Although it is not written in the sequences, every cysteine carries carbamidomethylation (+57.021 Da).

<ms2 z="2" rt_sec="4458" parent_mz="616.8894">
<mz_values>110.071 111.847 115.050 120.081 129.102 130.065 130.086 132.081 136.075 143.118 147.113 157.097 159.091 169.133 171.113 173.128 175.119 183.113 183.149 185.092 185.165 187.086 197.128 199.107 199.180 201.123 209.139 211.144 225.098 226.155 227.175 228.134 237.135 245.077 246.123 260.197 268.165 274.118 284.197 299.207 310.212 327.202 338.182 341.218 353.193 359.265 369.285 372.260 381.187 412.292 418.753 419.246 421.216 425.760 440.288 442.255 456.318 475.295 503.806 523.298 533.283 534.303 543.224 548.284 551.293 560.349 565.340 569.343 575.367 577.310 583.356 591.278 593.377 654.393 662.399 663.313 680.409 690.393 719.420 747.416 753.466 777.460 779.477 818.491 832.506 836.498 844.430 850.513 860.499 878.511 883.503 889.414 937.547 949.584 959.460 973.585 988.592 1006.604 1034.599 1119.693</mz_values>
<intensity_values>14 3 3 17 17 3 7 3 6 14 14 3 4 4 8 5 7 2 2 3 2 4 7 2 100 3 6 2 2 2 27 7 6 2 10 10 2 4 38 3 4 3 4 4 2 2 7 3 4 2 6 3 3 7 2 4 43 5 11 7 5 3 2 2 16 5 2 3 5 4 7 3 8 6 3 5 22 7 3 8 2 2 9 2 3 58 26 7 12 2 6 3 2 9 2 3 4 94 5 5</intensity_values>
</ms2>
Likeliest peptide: LIGLGVSHPVLK (99%)
Elemental formula: C58H101N15O14
Precursor error: -0.8 ppm
Cleavages seen: 11 of 11
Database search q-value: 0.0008
Cleavage: one end was not made by the enzyme
Order not shown by the fragments: none
Peaks accounted for:
- 199.180: a2
- 1006.604: y10
- 836.498: y8
- 456.318: y4
- 284.197: b3
- 227.175: b2
- 680.409: y6
- 129.102: y1-H2O
- 110.071: Imm-H
- 143.118: IG-CO internal
- 147.113: y1
- 503.806: y10(2+)
- 260.197: y2
- 779.477: y7
- 949.584: y9
- 593.377: y5
- 171.113: IG internal
- 130.086: y1-NH3
- 197.128: PV internal
- 228.134: GLG internal
- 418.753: y8(2+)
- 475.295: y9(2+)
- 1119.693: y11
- 560.349: y11(2+)
- 988.592: y10-H2O
- 381.187: GVSH internal
- 169.133: PV-CO internal
- 310.212: PVL internal
- 341.218: IGLG internal
- 973.585: b10
- 327.202: GLGV internal
- 662.399: y6-H2O
- 421.216: VSHP internal
- 157.097: GV internal
- 818.491: y8-H2O
- 225.098: SH internal
- 359.265: y3
- 777.460: b8

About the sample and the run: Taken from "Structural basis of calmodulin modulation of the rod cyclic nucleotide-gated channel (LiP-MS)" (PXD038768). Origin (species): Bos taurus. Sample conditions: material: rod outer segment membranes. Proteolysis: trypsin. The fragmentation method was HCD, and the measurements were made on Orbitrap Exploris 480.